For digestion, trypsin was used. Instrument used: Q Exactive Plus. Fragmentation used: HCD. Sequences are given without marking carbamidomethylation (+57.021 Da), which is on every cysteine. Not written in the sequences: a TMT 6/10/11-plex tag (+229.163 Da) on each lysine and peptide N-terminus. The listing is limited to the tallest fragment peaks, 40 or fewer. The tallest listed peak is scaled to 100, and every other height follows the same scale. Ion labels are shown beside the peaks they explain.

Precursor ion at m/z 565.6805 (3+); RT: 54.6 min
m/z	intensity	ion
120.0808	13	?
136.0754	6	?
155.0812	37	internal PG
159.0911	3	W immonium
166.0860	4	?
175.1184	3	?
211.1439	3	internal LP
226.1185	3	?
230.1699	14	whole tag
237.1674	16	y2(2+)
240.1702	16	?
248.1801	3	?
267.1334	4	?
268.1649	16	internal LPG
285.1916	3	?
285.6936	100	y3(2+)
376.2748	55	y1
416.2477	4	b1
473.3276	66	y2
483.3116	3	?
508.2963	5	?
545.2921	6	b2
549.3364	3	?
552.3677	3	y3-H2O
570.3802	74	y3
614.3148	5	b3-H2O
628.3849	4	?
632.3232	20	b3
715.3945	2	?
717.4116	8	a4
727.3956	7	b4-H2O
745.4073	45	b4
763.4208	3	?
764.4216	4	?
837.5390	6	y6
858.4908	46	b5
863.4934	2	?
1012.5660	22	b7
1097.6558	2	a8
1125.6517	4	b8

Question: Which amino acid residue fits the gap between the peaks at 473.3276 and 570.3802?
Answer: Subtraction gives 97.0526, which matches the residue mass of proline (P) (97.0528).

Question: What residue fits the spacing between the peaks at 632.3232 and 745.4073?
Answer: They sit 113.0841 apart, and that matches leucine or isoleucine (L/I) (residue mass 113.0841).

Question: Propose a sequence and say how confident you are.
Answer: {"WESILPGLPPK": 0.99}

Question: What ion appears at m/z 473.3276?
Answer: m/z 473.3276 corresponds to y2, i.e. the last 2 residues (PK), charge 1+.

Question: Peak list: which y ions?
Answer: y1, y2, y3 and y6.

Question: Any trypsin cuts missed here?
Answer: No missed cleavages.